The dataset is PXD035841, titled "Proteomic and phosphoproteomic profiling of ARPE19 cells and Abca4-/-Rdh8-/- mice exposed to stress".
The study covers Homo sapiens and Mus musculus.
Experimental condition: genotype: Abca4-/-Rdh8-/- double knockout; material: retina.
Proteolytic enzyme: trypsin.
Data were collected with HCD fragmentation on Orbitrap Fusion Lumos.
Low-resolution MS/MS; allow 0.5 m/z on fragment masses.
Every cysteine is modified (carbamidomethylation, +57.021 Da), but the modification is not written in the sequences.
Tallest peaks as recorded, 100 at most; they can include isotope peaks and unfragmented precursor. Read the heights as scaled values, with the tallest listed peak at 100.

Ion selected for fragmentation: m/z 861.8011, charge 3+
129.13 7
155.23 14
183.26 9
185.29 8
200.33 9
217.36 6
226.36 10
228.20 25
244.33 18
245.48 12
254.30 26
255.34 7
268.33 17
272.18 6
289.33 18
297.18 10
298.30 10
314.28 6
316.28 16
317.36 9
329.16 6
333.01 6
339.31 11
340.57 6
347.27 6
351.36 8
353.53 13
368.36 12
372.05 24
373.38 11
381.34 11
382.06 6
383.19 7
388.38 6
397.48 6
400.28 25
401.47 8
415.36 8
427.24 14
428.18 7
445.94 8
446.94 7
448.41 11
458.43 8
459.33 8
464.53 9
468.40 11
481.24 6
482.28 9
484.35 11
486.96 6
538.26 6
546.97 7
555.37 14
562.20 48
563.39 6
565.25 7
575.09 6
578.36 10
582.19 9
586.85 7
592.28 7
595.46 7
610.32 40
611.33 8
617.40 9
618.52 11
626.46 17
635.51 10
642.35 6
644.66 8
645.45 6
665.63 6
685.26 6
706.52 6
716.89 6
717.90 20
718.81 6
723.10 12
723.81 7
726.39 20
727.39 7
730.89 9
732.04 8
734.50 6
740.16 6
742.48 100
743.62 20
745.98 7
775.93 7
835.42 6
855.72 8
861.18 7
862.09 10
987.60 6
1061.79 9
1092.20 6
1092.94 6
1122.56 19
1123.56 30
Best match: ATVQPLPQAAGPSNQPGLLPSVSQPK isolated at M+1
Confidence: 0.70
Also possible: ATVQPLPQAAGPSNQ[Deamidated]PGLLPSVSQPK - 0.10; ATVQPLPQAAGPSN[Deamidated]QPGLLPSVSQPK - 0.05; something unlisted - 0.15
From protein: AP2-associated protein kinase 1 (Aak1, Q3UHJ0); Observed mass: 2582.381 Da (M+1 peak)
Marked peaks, taking the likeliest candidate:
- y1-H2O, 129.13
- y2 or a3, 244.33
- b3, 272.18
- y3 or y7²⁺, 372.05
- b4-NH3, 383.19
- b4, 400.28
- b4+i, 401.47
- y4, 459.33
- y11²⁺, 562.20
- b6, 610.32
- b6+i, 611.33
- y14²⁺, 726.39
- b15²⁺, 730.89
- y7, 742.48
- y7+i, 743.62
- b8, 835.42
- y22²⁺, 1092.20
- y11, 1122.56